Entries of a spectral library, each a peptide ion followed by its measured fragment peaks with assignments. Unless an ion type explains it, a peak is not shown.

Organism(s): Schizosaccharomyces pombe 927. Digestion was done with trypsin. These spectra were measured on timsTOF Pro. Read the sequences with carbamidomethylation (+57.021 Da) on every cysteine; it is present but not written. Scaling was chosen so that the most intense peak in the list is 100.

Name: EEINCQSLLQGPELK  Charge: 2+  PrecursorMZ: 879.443
486.23:10 = b4,
486.29:15 = y4,
543.31:100 = y5,
628.24:24 = b5-H2O,
636.83:9 = y11²⁺,
646.26:24 = b5,
653.36:8 = y6-H2O,
654.34:11 = y6-NH3,
671.38:48 = y6,
750.39:15 = y13²⁺,
774.32:9 = b6,
784.45:39 = y7,
844.30:8 = b7-NH3,
870.93:13 = precursor-NH3²⁺,
897.54:20 = y8,
984.58:53 = y9,
1112.63:8 = y10,
1272.69:10 = y11,
1386.72:9 = y12,
1757.87:28 = precursor
Confidence in the match: confident

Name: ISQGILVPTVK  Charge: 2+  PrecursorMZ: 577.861
329.21:13 = y3-H2O,
426.27:8 = y4-H2O,
444.28:100 = y4,
481.28:6 = b5-H2O,
499.30:7 = b5,
543.35:24 = y5,
612.36:6 = b6,
656.43:48 = y6,
769.51:8 = y7,
826.54:40 = y8,
936.59:11 = y9-H2O,
990.62:6 = b10-H2O,
1024.60:5 = y10-NH3
Confidence in the match: confident

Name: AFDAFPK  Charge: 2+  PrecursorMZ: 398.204
244.17:100 = y2,
334.14:77 = b3,
391.23:56 = y3,
462.27:23 = y4,
560.27:18 = y5-NH3,
577.29:67 = y5
Confidence in the match: confident